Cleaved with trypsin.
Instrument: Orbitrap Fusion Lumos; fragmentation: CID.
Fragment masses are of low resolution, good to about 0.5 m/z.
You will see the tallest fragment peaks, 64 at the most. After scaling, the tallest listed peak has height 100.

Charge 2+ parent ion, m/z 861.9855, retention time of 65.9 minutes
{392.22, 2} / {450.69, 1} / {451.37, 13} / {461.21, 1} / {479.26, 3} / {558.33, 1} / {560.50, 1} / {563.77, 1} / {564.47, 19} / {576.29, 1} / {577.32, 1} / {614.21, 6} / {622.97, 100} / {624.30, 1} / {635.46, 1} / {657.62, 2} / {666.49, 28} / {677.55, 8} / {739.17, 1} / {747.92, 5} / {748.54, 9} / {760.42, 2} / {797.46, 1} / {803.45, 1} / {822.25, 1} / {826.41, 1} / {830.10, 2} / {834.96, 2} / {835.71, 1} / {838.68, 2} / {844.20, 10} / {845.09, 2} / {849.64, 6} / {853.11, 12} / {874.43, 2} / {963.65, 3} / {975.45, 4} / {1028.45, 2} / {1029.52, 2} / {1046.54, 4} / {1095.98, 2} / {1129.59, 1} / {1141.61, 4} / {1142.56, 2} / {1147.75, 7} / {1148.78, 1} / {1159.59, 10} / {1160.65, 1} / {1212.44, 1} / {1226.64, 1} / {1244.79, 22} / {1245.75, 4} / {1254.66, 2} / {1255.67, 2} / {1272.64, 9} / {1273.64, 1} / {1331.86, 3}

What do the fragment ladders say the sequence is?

The precursor m/z of 861.9855 at charge 2+ translates to a neutral mass of 1721.956 Da.

y ladder as read from the C-terminus, with water plus a proton (19.018) as the base:
y1 451.37: +432.35 = K(+304.21)
y2 564.47: +113.10 = L/I
y3 677.55: +113.08 = L/I
y4 748.54: +70.99 = A
y5 849.64: +101.10 = T
y6 963.65: +114.01 = N
y8 1147.75: +184.10 = possibly A + L/I, or P + S (order not shown)
y9 1244.79: +97.04 = P
y10 1331.86: +87.07 = S
MH+ exceeds the last y ion by 391.10, corresponding to a gap of unknown composition

b-ion ladder, read starting at the N-terminus, from a single proton (1.007):
b 479.26: +478.25 = a gap of unknown composition
b 975.45: +496.19 = a gap of unknown composition
b 1046.54: +71.09 = A
b 1159.59: +113.05 = L/I
b 1272.64: +113.05 = L/I
From: last b ion; to: whole peptide (MH+ - H2O); difference: 432.31 = K(+304.21)

What the steps support is [391.10]SP[184.10]NTALLK(tmtpro); they leave the rest open. L is written for L/I.

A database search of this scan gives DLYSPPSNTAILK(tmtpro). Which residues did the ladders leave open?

Gap 391.10 -> DLY (391.174)
Gap 184.10 -> PS (184.085)
The whole peptide comes to 1721.952 Da, against 1721.956 measured.

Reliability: almost certain, 99%
Fragment matches:
y1+: 451.37
b4+: 479.26
y2+: 564.47
y9++: 622.97
y10-H2O++: 657.62
y10++: 666.49
y3+: 677.55
y11++: 747.92
y4+: 748.54
y5+: 849.64
parent-H2O++: 853.11
y6+: 963.65
b9+: 975.45
b10+: 1046.54
b11-H2O+: 1141.61
y8+: 1147.75
y8+ isotope: 1148.78
b11+: 1159.59
b11+ isotope: 1160.65
y9+: 1244.79
y9+ isotope: 1245.75
b12-H2O+: 1254.66
b12+: 1272.64
b12+ isotope: 1273.64
y10+: 1331.86